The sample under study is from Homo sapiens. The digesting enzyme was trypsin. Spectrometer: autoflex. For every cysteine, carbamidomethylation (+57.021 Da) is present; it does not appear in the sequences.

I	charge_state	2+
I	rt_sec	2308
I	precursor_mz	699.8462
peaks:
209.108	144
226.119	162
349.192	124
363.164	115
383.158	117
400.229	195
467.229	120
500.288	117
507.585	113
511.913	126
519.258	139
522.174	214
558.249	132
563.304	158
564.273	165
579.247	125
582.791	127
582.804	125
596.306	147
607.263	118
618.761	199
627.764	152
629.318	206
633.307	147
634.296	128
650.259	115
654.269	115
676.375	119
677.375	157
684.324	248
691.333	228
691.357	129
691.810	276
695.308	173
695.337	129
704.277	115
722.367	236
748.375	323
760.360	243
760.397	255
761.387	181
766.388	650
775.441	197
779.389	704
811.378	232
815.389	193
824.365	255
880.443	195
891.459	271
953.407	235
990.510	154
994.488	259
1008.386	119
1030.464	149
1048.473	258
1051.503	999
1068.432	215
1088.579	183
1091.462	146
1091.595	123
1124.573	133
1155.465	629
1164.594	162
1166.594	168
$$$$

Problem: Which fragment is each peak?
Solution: y6 = 722.367; y7 = 779.389; y8 = 880.443; y9 = 994.488; y10 = 1051.503; y11 = 1164.594; y11++ = 582.804; b5 = 519.258; y7-H2O = 761.387; b10-H2O = 1048.473; precursor-NH3++ = 691.333

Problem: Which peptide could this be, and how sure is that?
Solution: SFIGNTGPYEVSK
Assignment confidence: very high

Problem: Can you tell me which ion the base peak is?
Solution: The signal at m/z 1051.503 is annotated y10: the last 10 residues (GNTGPYEVSK), charge 1+.

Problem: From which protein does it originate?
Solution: Translin-associated protein X (TSNAX, Q99598), residues 229 to 241.

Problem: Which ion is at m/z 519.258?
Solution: The peak at m/z 519.258 is b5: the first 5 residues (SFIGN), charge 1+.

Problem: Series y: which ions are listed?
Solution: y6, y7, y8, y9, y10 and y11.